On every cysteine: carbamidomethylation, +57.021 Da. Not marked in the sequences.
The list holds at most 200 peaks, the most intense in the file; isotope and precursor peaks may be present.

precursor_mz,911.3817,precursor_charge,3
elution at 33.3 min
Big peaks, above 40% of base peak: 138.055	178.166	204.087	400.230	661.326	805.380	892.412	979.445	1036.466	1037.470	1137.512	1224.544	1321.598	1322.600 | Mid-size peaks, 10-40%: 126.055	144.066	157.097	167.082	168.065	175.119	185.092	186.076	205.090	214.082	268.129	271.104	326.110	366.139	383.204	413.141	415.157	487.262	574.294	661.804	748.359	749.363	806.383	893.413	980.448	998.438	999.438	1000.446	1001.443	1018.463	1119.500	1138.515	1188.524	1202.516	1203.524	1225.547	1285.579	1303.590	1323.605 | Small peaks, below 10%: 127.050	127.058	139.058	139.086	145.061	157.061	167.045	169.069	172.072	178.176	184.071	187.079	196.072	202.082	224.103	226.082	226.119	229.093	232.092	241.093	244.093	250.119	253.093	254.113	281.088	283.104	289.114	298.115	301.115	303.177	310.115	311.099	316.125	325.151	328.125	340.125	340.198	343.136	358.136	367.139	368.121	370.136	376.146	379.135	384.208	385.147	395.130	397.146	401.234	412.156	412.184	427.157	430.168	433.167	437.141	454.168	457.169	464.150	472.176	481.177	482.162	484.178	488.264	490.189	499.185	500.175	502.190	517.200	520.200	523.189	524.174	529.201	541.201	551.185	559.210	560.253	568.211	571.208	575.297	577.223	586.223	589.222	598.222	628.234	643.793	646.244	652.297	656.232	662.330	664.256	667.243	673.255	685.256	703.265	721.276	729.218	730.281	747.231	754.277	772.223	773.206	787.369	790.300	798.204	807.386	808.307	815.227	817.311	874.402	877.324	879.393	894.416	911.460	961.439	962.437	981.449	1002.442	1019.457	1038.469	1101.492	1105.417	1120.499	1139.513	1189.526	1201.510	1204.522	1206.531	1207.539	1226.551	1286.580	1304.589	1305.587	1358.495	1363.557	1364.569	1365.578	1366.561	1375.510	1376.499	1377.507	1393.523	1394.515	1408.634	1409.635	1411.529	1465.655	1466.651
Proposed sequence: GGGGNSSSSGSGSGSGSGSPSTGSSGSSSSPGAR
Confidence in the match: very high
Precursor mass error: +3.0 ppm; Backbone bonds with an ion: 21 of 33; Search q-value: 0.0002; From protein: Aspartyl/asparaginyl beta-hydroxylase (Asph, Q8BSY0); Protein positions: 9-42; Protein's organism: Mus musculus
Assigned peaks:
int SG-H2O	127.050
int SG	145.061
int SP-CO	157.097
int SP-H2O	167.082
b3	172.072
y1	175.119
int NS-H2O	184.071
int SP	185.092
int NS	202.082
int SSG-H2O	214.082
int PGA	226.119
b4	229.093
int SSG	232.092
int NSS-H2O	271.104
int NSS	289.114
y3	303.177
int GGNS	316.125
b5-NH3	326.110
b5	343.136
int NSSS	376.146
y4-NH3	383.204
y4-NH3 13C	384.208
y4	400.230
y4 13C	401.234
b6-H2O	412.156
b6-NH3	413.141
b6	430.168
y5	487.262
y5 13C	488.264
b7-H2O	499.185
b7-NH3	500.175
b7	517.200
y13-H2O^2	560.253
y6	574.294
y6 13C	575.297
b8-H2O	586.223
y15-H2O^2	652.297
y7	661.326
y7 13C	662.330
b9-H2O	673.255
b10-H2O	730.281
y8	748.359
y8 13C	749.363
y9-H2O	787.369
y9	805.380
y9 13C	806.383
y9 13C2	807.386
b11-H2O	817.311
y10-H2O	874.402
y10	892.412
y10 13C	893.413
y10 13C2	894.416
y11-H2O	961.439
y11-H2O 13C	962.437
y11	979.445
y11 13C	980.448
y11 13C2	981.449
y12-H2O	1018.463
y12	1036.466
y12 13C	1037.470
y12 13C2	1038.469
b15-H2O	1105.417
y13-H2O	1119.500
y13-H2O 13C	1120.499
y13	1137.512
y13 13C	1138.515
y13 13C2	1139.513
y14-H2O	1206.531
y14-H2O 13C	1207.539
y14	1224.544
y14 13C	1225.547
y14 13C2	1226.551
y15-H2O	1303.590
y15-H2O 13C	1304.589
y15-H2O 13C2	1305.587
y15	1321.598
y15 13C	1322.600
y15 13C2	1323.605
prec^2	1366.561
b19-H2O	1393.523
b19-H2O 13C	1394.515
y16	1408.634
y16 13C	1409.635
b19	1411.529
y17	1465.655
y17 13C	1466.651

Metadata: Conditions of this sample: organism: Mus musculus; material: brain; treatment: untreated; extract: C18 desalting, MAX then HILIC glycopeptide enrichment. Digestion was done with trypsin. Instrument used: Orbitrap Fusion Lumos. Fragmentation used: HCD.